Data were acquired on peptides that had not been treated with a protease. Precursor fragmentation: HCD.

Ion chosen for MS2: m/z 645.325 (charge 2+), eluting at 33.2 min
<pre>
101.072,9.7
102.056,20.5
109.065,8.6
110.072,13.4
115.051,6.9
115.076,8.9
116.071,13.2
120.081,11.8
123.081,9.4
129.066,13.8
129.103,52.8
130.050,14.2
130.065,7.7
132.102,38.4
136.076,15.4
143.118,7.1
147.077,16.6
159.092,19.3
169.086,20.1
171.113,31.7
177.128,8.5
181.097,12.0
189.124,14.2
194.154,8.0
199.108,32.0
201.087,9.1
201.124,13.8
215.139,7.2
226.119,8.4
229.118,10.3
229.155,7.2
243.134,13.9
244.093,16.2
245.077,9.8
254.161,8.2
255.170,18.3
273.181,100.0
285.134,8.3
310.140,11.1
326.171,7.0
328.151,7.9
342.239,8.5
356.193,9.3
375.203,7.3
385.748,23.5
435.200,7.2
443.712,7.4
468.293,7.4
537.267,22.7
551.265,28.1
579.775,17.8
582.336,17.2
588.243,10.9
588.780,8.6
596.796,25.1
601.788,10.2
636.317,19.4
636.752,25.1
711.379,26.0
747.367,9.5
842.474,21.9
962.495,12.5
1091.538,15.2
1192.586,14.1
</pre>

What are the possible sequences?
PTESKKDEWGL
Certainty: confident, 99%

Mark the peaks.
102.056 is E immonium; 132.102 is y1; 159.092 is W immonium; 171.113 is a2; 181.097 is b2-H2O; 189.124 is y2; 199.108 is b2; 310.140 is b3-H2O; 328.151 is b3; 375.203 is y3; 537.267 is y9-H2O²⁺; 551.265 is b9²⁺; 579.775 is b10²⁺; 596.796 is y10²⁺; 636.317 is p-H2O²⁺; 747.367 is y6; 962.495 is y8; 1091.538 is y9; 1192.586 is y10

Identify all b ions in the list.
b2, b3, b9 and b10.

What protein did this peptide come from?
Microtubule-associated protein 2 (Map2, P20357), residues 268 to 278.

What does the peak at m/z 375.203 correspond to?
The identity of the m/z 375.203 peak is y3: the last 3 residues (WGL), charge 1+.

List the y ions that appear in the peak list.
y1, y2, y3, y6, y8, y9 and y10.